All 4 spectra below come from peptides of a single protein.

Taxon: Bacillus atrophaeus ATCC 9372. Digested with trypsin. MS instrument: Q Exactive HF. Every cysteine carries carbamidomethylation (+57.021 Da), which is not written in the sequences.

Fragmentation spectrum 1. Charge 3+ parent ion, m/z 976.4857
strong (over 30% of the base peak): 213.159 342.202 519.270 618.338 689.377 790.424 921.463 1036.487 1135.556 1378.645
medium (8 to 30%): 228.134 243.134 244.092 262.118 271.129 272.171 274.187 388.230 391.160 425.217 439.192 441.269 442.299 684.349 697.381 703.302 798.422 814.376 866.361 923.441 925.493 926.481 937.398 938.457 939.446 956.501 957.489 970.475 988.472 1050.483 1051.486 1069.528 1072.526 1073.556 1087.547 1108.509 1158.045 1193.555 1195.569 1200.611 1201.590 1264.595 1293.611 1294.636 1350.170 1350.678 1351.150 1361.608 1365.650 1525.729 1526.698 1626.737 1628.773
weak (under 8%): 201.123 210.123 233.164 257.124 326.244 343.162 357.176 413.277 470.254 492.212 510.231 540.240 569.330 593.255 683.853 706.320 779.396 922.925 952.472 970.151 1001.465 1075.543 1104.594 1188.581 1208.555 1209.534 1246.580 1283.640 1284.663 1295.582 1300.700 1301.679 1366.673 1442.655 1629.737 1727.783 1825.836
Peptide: LVEVQQTSAMLTTFNEVDMTAVMNVR
Match confidence: 99%
Fragment annotation:
| m/z | ion |
|---|---|
| 1036.487 | y9 |
| 1135.556 | y10 |
| 519.270 | y4 |
| 790.424 | y7 |
| 921.463 | y8 |
| 689.377 | y6 |
| 618.338 | y5 |
| 1378.645 | y12 |
| 213.159 | b2 |
| 342.202 | b3 |
| 388.230 | y3 |
| 1264.595 | y11 |
| 1087.547 | b10 |
| 1626.737 | y14 |
| 956.501 | b9 |
| 1200.611 | b11 |
| 1525.729 | y13 |
| 970.475 | precursor-H2O^3 |
| 441.269 | b4 |
| 228.134 | int VQ |
| 697.381 | b6 |
| 262.118 | int FN |
| 244.092 | int NE |
| 1293.611 | y23^2 |
| 391.160 | int FNE |
| 1069.528 | b10-H2O |
| 1361.608 | y12-NH3 |
| 798.422 | b7 |
| 274.187 | y2 |
| 1246.580 | y11-H2O |
| 510.231 | y9-NH3^2 |
| 1727.783 | y15 |
| 257.124 | int QQ |
| 1284.663 | b12-NH3 |
| 343.162 | int NEV |
| 413.277 | a4 |
| 1301.679 | b12 |
| 569.330 | b5 |
| 357.176 | int EVQ |

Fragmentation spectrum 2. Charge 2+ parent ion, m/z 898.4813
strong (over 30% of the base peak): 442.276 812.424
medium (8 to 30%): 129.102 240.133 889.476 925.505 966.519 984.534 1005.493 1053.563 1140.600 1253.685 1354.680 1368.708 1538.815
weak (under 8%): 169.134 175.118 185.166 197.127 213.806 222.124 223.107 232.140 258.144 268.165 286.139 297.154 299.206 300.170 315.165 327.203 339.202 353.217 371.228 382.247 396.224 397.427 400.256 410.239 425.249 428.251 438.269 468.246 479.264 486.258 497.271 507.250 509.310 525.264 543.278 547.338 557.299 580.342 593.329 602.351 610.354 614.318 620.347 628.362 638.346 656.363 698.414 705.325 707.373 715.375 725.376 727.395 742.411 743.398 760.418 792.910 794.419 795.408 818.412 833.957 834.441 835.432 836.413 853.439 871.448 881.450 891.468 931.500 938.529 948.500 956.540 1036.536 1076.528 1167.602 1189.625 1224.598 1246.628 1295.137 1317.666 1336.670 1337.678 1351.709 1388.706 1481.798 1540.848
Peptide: EKGIDLSQIPTGDPLGR
Match confidence: 99%
Fragment annotation:
| m/z | ion |
|---|---|
| 812.424 | y8 |
| 442.276 | y4 |
| 1140.600 | y11 |
| 1368.708 | y13 |
| 984.534 | b9 |
| 925.505 | y9 |
| 1253.685 | y12 |
| 1538.815 | y15 |
| 240.133 | b2-H2O |
| 889.476 | precursor-H2O^2 |
| 1354.680 | b13 |
| 966.519 | b9-H2O |
| 1053.563 | y10 |
| 871.448 | b8 |
| 638.346 | b6-H2O |
| 525.264 | b5-H2O |
| 543.278 | b5 |
| 656.363 | b6 |
| 258.144 | b2 |
| 614.318 | y6 |
| 315.165 | b3 |
| 853.439 | b8-H2O |
| 410.239 | b4-H2O |
| 400.256 | a4 |
| 175.118 | y1 |
| 428.251 | b4 |
| 956.540 | a9 |
| 833.957 | y16^2 |
| 268.165 | int PLG |
| 715.375 | y7 |
| 1337.678 | b13-H2O M+1 |
| 1036.536 | y10-NH3 |
| 557.299 | y5 |
| 232.140 | y2 |
| 1336.670 | b13-H2O |
| 286.139 | int GID |
| 1481.798 | y14 |
| 743.398 | b7 |
| 795.408 | y8-NH3 |
| 339.202 | int QIP |
| 425.249 | y4-NH3 |
| 794.419 | y8-H2O |
| 297.154 | b3-H2O |
| 725.376 | b7-H2O |
| 299.206 | int KGI |
| 628.362 | a6 |
Likely also present: VIPVAAGLAGGSSDAAATLR, charge 2, m/z 899.00; its peaks: y11 1005.493, y12 1076.528, y14 1246.628, y15 1317.666, y16 1388.706

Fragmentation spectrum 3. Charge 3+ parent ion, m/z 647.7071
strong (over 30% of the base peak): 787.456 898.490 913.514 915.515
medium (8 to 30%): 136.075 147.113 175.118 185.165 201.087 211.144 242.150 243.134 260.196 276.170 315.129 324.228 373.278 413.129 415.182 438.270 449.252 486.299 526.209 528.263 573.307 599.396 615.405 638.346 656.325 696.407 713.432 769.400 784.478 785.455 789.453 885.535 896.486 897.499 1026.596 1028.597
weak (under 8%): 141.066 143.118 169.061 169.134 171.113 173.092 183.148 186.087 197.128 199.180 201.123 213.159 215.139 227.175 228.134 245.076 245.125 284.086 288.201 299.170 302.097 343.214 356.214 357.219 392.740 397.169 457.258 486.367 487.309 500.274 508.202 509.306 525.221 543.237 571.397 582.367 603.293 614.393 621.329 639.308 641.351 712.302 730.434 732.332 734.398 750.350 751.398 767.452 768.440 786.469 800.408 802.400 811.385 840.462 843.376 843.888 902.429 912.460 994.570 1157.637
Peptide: KFPLLNAEIQGDELIIK
Match confidence: 99%
Fragment annotation:
| m/z | ion |
|---|---|
| 787.456 | y7 |
| 913.514 | b8 |
| 915.515 | y8 |
| 898.490 | y8-NH3 |
| 784.478 | b7 |
| 1028.597 | y9 |
| 260.196 | y2 |
| 147.113 | y1 |
| 415.182 | int GDEL |
| 713.432 | b6 |
| 897.499 | y8-H2O |
| 615.405 | y5 |
| 1026.596 | b9 |
| 242.150 | int IQ |
| 599.396 | b5 |
| 638.346 | int PLLNAE |
| 449.252 | y8-H2O^2 |
| 373.278 | y3 |
| 696.407 | b6-NH3 |
| 211.144 | int PL |
| 896.486 | b8-NH3 |
| 201.087 | int AE |
| 276.170 | b2 |
| 438.270 | int PLLN |
| 324.228 | int PLL |
| 243.134 | int EI |
| 315.129 | int NAE |
| 228.134 | int LN |
| 730.434 | y6 |
| 509.306 | int PLLNA |
| 302.097 | int GDE |
| 486.367 | y4 |
| 199.180 | int LL-CO |
| 186.087 | int NA |
| 357.219 | b6^2 |
| 215.139 | int EI-CO |
| 392.740 | b7^2 |
| 173.092 | int AE-CO |
| 183.148 | int PL-CO |
| 767.452 | b7-NH3 |
| 245.076 | int DE |
| 582.367 | b5-NH3 |
| 457.258 | b8^2 |
| 1157.637 | y10 |
| 299.170 | int LNA |
| 571.397 | a5 |
| 284.086 | int GDE-H2O |
| 227.175 | int LL |

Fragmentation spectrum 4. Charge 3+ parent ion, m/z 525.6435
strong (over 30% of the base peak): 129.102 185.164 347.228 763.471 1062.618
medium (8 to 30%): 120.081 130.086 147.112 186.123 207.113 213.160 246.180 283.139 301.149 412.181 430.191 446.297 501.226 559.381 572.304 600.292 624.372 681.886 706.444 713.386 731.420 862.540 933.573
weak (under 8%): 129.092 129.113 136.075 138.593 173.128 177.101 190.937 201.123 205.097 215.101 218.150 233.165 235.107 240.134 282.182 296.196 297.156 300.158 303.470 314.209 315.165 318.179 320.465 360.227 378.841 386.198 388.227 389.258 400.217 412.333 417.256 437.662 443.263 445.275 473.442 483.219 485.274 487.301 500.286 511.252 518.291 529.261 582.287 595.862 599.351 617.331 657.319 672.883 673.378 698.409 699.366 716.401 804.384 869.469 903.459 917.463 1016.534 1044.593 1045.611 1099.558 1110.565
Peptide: IVDGKEAVGFLVTVK
Match confidence: 99%
Fragment annotation:
| m/z | ion |
|---|---|
| 185.164 | a2 |
| 129.102 | y1-H2O |
| 763.471 | y7 |
| 347.228 | y3 |
| 1062.618 | y10 |
| 933.573 | y9 |
| 213.160 | b2 |
| 681.886 | y13^2 |
| 147.112 | y1 |
| 446.297 | y4 |
| 862.540 | y8 |
| 559.381 | y5 |
| 120.081 | imm(F) |
| 430.191 | int DGKE |
| 186.123 | int GK |
| 731.420 | y14^2 |
| 246.180 | y2 |
| 713.386 | b7 |
| 706.444 | y6 |
| 624.372 | y12^2 |
| 130.086 | y1-NH3 |
| 301.149 | int DGK |
| 318.179 | int GFL |
| 177.101 | int GF-CO |
| 315.165 | int GKE |
| 595.862 | y11^2 |
| 673.378 | y13-NH3^2 |
| 1016.534 | b10 |
| 672.883 | y13-H2O^2 |
| 201.123 | int VT |
| 173.128 | int VT-CO |
| 869.469 | b9 |
| 297.156 | int GKE-H2O |
| 296.196 | int LVT-H2O |
| 314.209 | int LVT |
| 205.097 | int GF |
| 400.217 | int VDGK |
| 215.101 | int VD |
| 360.227 | int FLV |

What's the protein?
Dihydrolipoyllysine-residue succinyltransferase component of 2-oxoglutarate dehydrogenase complex (BATR1942_08350, A0ABM5LXY8).

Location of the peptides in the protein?
EKGIDLSQIPTGDPLGR (134-150), LVEVQQTSAMLTTFNEVDMTAVMNVR (203-228), KFPLLNAEIQGDELIIK (259-275), IVDGKEAVGFLVTVK (390-404).

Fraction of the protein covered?
They account for 75 of the protein's 417 residues (18%).